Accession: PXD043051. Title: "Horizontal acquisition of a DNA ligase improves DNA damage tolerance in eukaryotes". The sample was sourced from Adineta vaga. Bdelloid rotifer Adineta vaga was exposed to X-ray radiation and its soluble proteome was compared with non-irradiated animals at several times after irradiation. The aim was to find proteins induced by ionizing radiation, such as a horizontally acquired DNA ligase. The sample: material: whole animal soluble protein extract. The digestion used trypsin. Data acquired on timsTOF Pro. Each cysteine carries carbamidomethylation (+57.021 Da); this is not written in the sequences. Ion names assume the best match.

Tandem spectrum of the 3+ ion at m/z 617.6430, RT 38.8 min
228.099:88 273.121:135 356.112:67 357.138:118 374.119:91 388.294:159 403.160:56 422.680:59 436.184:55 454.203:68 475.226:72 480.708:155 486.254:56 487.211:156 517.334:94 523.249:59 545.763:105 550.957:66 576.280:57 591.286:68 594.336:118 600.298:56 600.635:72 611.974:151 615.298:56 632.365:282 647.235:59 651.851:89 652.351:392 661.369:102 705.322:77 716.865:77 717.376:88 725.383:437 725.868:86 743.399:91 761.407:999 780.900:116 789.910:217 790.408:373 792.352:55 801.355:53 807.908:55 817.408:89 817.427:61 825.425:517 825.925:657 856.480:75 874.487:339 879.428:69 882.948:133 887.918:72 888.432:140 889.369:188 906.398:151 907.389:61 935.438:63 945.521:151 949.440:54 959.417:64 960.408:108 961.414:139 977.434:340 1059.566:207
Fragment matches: 273.121 -> b3 | 356.112 -> internal EDE-H2O | 374.119 -> internal EDE | 388.294 -> y3 | 480.708 -> b9-NH3^2+ | 486.254 -> internal DEIK | 517.334 -> y4 | 545.763 -> b10^2+ | 594.336 -> y10^2+ | 611.974 -> precursor-NH3^3+ | 632.365 -> y5 | 647.235 -> b6-NH3 | 651.851 -> y11^2+ | 716.865 -> y12-NH3^2+ | 725.383 -> y12^2+ | 743.399 -> y6-H2O | 761.407 -> y6 | 780.900 -> y13-H2O^2+ | 789.910 -> y13^2+ | 790.408 -> y13^2+ M+1 | 792.352 -> b7 | 825.425 -> y14^2+ | 825.925 -> y14^2+ M+1 | 856.480 -> y7-H2O | 874.487 -> y7 | 889.369 -> b8-NH3 | 906.398 -> b8 | 945.521 -> y8 | 949.440 -> a9 | 959.417 -> b9-H2O | 960.408 -> b9-NH3 | 977.434 -> b9 | 1059.566 -> y9
Candidates:
#1 SNAEFDKNAIEDEIKK [leaning]
#2 SNAEFDKNAIEDELKK [doubtful]
Leucine and isoleucine cannot be told apart here.